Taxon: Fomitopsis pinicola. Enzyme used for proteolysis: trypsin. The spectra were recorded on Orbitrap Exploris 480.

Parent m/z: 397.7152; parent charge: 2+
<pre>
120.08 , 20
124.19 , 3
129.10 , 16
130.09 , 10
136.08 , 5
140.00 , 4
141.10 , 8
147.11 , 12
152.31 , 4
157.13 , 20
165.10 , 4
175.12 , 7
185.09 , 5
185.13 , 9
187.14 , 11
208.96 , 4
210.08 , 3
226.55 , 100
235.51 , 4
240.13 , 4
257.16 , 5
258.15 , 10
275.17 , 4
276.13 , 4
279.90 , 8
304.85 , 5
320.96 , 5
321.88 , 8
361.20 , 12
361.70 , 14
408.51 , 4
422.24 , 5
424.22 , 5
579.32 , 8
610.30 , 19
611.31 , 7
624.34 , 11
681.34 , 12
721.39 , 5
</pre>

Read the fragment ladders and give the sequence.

A neutral mass of 793.416 Da follows from the precursor at m/z 397.7152 with charge 2+.

The y ladder begins at 19.018 (water plus a proton) and is read from the C-terminus:
y1 147.11: +128.09 = K
y2 275.17: +128.06 = Q
y3 422.24: +147.07 = F
y5 610.30: +188.06 = a gap (could be G + M, or S + T, in either order)
y6 681.34: +71.04 = A
Between the last y ion and the whole peptide (MH+): 113.08 = L/I

Result: LA<gap 188.06>FQK, incomplete where a mass is shown. Any L could be I.

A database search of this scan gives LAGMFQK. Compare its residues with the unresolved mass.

GM accounts for the 188.06 gap (calc. 188.062).
Whole peptide: calculated 793.416 Da, measured 793.416.

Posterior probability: 99%
Fragment annotation: 147.11 [y1 +K]; 275.17 [y2 +Q]; 422.24 [y3 +F]; 610.30 [y5 +GM]; 681.34 [y6 +A]; 185.13 [b2 +LA]; 129.10 [y1-18]; 130.09 [y1-17]; 257.16 [y2-18]; 258.15 [y2-17]; 157.13 [a2]; 120.08 [imm(F)]